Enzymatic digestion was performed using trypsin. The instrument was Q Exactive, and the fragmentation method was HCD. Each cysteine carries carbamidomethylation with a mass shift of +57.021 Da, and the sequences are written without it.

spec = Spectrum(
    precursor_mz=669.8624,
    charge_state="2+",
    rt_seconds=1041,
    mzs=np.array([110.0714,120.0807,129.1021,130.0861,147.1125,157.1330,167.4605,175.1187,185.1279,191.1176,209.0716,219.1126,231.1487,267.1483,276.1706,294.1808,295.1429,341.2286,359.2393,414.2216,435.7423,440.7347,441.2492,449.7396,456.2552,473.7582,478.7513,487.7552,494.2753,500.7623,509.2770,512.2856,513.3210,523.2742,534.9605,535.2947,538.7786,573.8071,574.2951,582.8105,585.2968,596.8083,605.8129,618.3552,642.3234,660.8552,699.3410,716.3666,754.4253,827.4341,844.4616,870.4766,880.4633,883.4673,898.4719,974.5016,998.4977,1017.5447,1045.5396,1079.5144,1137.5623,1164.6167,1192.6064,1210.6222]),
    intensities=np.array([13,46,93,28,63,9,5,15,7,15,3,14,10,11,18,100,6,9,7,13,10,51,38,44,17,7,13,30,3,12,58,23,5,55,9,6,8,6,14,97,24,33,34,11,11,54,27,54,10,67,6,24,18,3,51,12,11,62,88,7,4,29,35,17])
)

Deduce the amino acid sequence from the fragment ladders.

The precursor is at m/z 669.8624, its charge is 2+, and its neutral mass is 1337.710 Da.

The y series is read from the C-terminus and starts from water plus a proton (19.018):
y1 147.1125: +128.0947 = K
y2 294.1808: +147.0683 = F
y3 441.2492: +147.0684 = F
y4 512.2856: +71.0364 = A
y? 754.4253: +242.1397 = tentatively E + L/I, or K + N, order unknown
y? 883.4673: +129.0420 = E
y? 998.4977: +115.0304 = D
Remainder from the last y ion to MH+: 340.22 = a gap, left open

b-ion ladder, read starting at the N-terminus, from a single proton (1.007):
b2 185.1279: +184.1206 = tentatively A + L/I, order unknown
b3 341.2286: +156.1007 = R
b4 456.2552: +115.0266 = D
b5 585.2968: +129.0416 = E
b6 642.3234: +57.0266 = G
b7 699.3410: +57.0176 = G
b8 827.4341: +128.0931 = K
b9 898.4719: +71.0378 = A
b10 1045.5396: +147.0677 = F
b11 1192.6064: +147.0668 = F
Spacing between the final b ion and MH+ minus water: 128.10 = K

Together the steps give <184.1206>RDEGGKAFFK, with each open stretch written as its mass.

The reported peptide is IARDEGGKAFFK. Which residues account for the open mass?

Gap 184.1206 -> IA (184.121)
Peptide mass: 1337.709 Da (calculated).

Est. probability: 99%
Explained peaks: 120.0807 = immonium F; 129.1021 = y1-H2O; 130.0861 = y1-NH3; 147.1125 = y1; 157.1330 = a2; 185.1279 = b2; 191.1176 = int. AF-CO; 219.1126 = int. AF; 267.1483 = int. FF-CO; 276.1706 = y2-H2O; 294.1808 = y2; 295.1429 = int. FF; 341.2286 = b3; 414.2216 = b8^2+; 440.7347 = b9-H2O^2+; 441.2492 = y3; 449.7396 = b9^2+; 456.2552 = b4; 494.2753 = y4-H2O; 512.2856 = y4; 523.2742 = b10^2+; 585.2968 = b5; 596.8083 = b11^2+; 642.3234 = b6; 660.8552 = prec-H2O^2+; 699.3410 = b7; 754.4253 = y7; 827.4341 = b8; 870.4766 = a9; 880.4633 = b9-H2O; 883.4673 = y8; 898.4719 = b9; 998.4977 = y9; 1017.5447 = a10; 1045.5396 = b10; 1137.5623 = y10-NH3; 1164.6167 = a11; 1192.6064 = b11